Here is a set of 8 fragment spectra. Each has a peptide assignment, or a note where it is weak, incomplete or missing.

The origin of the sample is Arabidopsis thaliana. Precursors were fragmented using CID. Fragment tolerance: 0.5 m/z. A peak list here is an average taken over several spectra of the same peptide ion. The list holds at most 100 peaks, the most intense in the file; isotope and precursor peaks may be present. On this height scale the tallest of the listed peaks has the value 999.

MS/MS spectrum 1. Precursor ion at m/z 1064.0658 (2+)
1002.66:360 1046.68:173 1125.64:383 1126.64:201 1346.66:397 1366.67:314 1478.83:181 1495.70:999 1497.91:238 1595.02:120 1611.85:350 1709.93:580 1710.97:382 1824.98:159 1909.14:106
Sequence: (itraq8)-LVDEQIMNVGFISMAR (confidence 90%)
Modifications: an iTRAQ 8-plex tag on the N-terminus
Explained peaks:
- 1125.64: y10
- 1366.67: y12
- 1495.70: y13
- 1709.93: y15
- 1002.66: b6
- 1346.66: b9
- 1478.83: y13-17
- 1126.64: y10+i
- 1710.97: y15+i

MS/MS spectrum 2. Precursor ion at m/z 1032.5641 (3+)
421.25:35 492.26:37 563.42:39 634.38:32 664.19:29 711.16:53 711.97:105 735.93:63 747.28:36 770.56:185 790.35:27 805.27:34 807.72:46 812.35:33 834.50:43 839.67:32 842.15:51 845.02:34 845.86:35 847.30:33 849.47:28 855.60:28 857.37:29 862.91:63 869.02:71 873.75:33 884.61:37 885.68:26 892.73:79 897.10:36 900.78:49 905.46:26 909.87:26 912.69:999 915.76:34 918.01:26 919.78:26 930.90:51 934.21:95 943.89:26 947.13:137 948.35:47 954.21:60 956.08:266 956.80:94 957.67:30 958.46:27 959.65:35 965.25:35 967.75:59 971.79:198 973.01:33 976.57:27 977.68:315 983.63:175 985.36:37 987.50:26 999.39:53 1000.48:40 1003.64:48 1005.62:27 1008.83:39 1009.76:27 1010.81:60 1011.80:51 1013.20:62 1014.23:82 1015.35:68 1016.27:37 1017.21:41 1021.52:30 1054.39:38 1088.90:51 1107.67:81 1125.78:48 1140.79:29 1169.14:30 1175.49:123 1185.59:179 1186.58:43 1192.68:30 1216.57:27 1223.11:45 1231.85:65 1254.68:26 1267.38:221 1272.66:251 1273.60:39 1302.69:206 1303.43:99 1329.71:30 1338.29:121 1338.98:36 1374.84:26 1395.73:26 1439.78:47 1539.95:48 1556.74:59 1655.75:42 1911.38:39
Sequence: (itraq8)-ALGLPNAIDGTLVGNLSPELVLAAADSAE (confidence 90%)
Modifications: an iTRAQ 8-plex tag on the N-terminus
Explained peaks:
- 421.25: y4
- 492.26: y5
- 634.38: y7
- 747.28: y8
- 959.65: y10
- 1185.59: y12
- 1272.66: y13
- 1556.74: y16
- 1655.75: y17
- 1539.95: b13
- 770.56: b13^2
- 912.69: b16^2
- 956.08: b17^2
- 1175.49: b21^2
- 1267.38: b23^2
- 1302.69: b24^2
- 1338.29: b25^2
- 1254.68: y13-18
- 947.13: b17-18^2
- 1186.58: y12+i
- 1273.60: y13+i

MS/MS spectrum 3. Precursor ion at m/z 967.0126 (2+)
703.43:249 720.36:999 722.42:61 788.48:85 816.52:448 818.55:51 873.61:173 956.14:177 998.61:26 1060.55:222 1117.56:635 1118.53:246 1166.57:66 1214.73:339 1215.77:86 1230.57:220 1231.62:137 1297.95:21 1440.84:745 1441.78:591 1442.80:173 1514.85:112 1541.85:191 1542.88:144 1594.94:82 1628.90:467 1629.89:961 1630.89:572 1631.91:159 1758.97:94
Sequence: (itraq8)-STPLLGGPADTSLDER (confidence 99%)
Modifications: an iTRAQ 8-plex tag on the N-terminus
Explained peaks:
- 720.36: y6
- 1060.55: y10
- 1117.56: y11
- 1230.57: y12
- 1440.84: y14
- 1541.85: y15
- 703.43: b4
- 816.52: b5
- 873.61: b6
- 1514.85: b13
- 1629.89: b14
- 1758.97: b15
- 818.55: y7-17
- 788.48: a5
- 1118.53: y11+i
- 1231.62: y12+i
- 1441.78: y14+i
- 1542.88: y15+i
- 1630.89: b14+i

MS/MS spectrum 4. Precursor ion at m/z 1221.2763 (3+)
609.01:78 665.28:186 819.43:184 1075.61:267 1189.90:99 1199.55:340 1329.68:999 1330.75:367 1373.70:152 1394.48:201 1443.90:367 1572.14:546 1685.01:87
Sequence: (itraq8)-TLQTAVGVFGGEGYTDMSDVLPLMVANAGNSSR (confidence 60%)
Explained peaks:
- 609.01: y12^2
- 1329.68: y13
- 665.28: y13^2
- 819.43: b5
- 1685.01: b14
- 1394.48: b24^2
- 1443.90: b25^2
- 1199.55: y12-17
- 1572.14: y31^2 or b28^2
- 1330.75: y13+i

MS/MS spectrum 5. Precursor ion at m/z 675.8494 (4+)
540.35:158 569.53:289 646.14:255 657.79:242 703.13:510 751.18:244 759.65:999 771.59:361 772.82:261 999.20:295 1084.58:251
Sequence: (itraq8)-AYFPDEGVLDHMLHSDLAPLR (confidence 90%)
Modifications: an iTRAQ 8-plex tag on the N-terminus
Explained peaks:
- 569.53: y5
- 771.59: y7
- 703.13: y12^2
- 759.65: y13^2
- 1084.58: b7
- 999.20: y18-18^2

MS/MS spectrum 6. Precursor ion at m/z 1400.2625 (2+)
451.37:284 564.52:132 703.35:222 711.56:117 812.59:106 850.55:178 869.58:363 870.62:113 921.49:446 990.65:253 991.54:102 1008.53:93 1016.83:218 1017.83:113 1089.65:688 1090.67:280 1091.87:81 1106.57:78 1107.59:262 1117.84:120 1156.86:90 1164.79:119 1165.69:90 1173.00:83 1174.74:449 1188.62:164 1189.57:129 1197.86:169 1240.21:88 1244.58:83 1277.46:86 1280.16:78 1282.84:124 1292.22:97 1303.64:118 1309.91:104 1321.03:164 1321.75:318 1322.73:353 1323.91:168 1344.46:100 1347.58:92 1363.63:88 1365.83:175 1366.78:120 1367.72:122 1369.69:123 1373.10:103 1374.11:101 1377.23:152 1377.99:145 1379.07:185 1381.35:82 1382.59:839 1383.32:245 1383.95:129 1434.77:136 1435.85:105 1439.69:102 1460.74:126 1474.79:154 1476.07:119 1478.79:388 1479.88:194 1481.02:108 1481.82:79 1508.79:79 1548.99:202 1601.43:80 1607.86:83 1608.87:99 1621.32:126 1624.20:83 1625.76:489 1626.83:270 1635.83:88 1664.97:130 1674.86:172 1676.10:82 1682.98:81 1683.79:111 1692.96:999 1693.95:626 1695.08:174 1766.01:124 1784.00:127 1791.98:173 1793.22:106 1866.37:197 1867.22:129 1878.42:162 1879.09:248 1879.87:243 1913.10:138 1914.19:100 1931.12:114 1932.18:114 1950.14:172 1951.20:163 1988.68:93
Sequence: (itraq8)-TPAEFASVGSNIFGTFGTFLK(itraq8) (confidence 99%)
Modifications: an iTRAQ 8-plex tag on the N-terminus and an iTRAQ 8-plex tag on K21
Explained peaks:
- 451.37: y1
- 564.52: y2
- 711.56: y3
- 812.59: y4
- 869.58: y5
- 1174.74: y8
- 1321.75: y9
- 1434.77: y10
- 1548.99: y11
- 1635.83: y12
- 1692.96: y13
- 1791.98: y14
- 1879.09: y15
- 1950.14: y16
- 1197.86: y20^2
- 703.35: b4
- 850.55: b5
- 921.49: b6
- 1008.53: b7
- 1107.59: b8
- 1164.79: b9
- 1365.83: b11
- 1478.79: b12
- 1625.76: b13
- 1682.98: b14
- 1784.00: b15
- 1931.12: b16
- 1089.65: b8-18
- 1460.74: b12-18
- 1607.86: b13-18
- 1608.87: b13-17
- 1664.97: b14-18
- 1766.01: b15-18
- 1913.10: b16-18
- 870.62: y5+i
- 1090.67: b8-18+i
- 1165.69: b9+i
- 1366.78: b11+i
- 1435.85: y10+i
- 1479.88: b12+i
- 1626.83: b13+i
- 1693.95: y13+i
- 1914.19: b16-18+i
- 1932.18: b16+i
- 1951.20: y16+i

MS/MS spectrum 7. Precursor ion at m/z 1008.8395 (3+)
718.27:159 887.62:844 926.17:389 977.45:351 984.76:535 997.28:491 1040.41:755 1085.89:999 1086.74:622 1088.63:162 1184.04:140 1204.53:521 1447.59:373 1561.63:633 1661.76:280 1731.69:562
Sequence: (itraq8)-QILIDAVVHAVNEDYGEMANDFTR (confidence 90%)
Modifications: an iTRAQ 8-plex tag on the N-terminus
Explained peaks:
- 1040.41: y9
- 1447.59: y12
- 1561.63: y13
- 1731.69: y15
- 984.76: y17^2
- 1184.04: y21^2
- 887.62: b5
- 1085.89: b17^2

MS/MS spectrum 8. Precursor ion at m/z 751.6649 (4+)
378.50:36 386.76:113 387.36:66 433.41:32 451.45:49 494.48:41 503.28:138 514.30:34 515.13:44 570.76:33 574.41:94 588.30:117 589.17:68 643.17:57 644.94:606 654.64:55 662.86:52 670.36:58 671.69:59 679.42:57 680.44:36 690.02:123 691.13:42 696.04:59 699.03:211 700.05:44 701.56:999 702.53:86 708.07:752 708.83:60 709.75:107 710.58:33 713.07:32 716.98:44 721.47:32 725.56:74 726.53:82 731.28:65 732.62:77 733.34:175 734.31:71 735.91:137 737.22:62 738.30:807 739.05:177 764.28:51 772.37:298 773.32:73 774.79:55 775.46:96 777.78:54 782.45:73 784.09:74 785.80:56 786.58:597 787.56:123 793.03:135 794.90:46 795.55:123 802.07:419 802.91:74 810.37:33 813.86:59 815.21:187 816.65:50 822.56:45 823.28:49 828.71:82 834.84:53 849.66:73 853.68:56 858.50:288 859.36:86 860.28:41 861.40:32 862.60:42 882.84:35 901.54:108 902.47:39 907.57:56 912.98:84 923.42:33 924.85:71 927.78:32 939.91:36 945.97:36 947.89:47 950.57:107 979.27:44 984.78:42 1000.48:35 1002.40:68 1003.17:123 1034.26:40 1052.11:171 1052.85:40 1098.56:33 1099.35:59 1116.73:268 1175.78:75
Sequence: (itraq8)-VYPMPIVAILSTGDELVEPTAGTLGR (confidence 90%)
Modifications: an iTRAQ 8-plex tag on the N-terminus
Explained peaks:
- 503.28: y5
- 574.41: y6
- 772.37: y8
- 386.76: y8^2
- 901.54: y9
- 708.07: y14^2
- 802.07: y16^2
- 858.50: y17^2
- 950.57: y19^2
- 795.55: b4
- 1175.78: b8
- 644.94: b9^2
- 701.56: b10^2
- 1052.11: b17^2
- 1116.73: b18^2
- 699.03: y14-18^2
- 793.03: y16-18^2
- 815.21: b13-18^2
- 773.32: y8+i
- 902.47: y9+i